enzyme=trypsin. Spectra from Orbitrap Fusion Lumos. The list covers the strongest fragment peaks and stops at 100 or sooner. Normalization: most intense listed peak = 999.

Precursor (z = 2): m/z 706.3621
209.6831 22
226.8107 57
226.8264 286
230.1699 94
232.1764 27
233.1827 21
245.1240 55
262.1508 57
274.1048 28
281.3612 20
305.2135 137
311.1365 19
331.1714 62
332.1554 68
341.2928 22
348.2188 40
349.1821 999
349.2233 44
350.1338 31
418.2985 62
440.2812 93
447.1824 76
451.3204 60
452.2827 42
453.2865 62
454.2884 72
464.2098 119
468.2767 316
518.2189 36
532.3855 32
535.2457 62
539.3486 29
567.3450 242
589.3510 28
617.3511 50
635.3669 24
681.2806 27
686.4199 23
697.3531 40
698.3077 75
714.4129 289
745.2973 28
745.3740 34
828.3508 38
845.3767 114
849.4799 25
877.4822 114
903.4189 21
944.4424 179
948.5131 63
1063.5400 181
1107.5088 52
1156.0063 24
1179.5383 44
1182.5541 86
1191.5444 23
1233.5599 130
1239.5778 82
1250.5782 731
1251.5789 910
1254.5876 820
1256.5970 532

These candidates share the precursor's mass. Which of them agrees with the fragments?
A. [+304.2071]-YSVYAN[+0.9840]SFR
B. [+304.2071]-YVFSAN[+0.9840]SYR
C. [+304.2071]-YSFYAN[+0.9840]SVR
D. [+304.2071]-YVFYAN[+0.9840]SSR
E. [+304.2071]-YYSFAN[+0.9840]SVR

Which one? D, [+304.2071]-YVFYAN[+0.9840]SSR. b and y ion matches: 2 for A, 6 for B, 2 for C, 13 for D and 2 for E.

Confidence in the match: 99%
Ion assignments: 245.1240 -> y2-NH3, 262.1508 -> y2, 274.1048 -> AN[+0.9840]S internal, 305.2135 -> cleaved tag, 311.1365 -> FY internal, 331.1714 -> y3-H2O, 332.1554 -> y3-NH3, 349.1821 -> y3, 350.1338 -> YAN[+0.9840] internal, 440.2812 -> a1, 447.1824 -> y4-NH3, 464.2098 -> y4, 468.2767 -> b1, 518.2189 -> y5-NH3, 535.2457 -> y5, 539.3486 -> a2, 567.3450 -> b2, 681.2806 -> y6-NH3, 686.4199 -> a3, 697.3531 -> parent-H2O^2+, 698.3077 -> y6, 714.4129 -> b3, 828.3508 -> y7-NH3, 845.3767 -> y7, 849.4799 -> a4, 877.4822 -> b4, 944.4424 -> y8, 948.5131 -> b5, 1063.5400 -> b6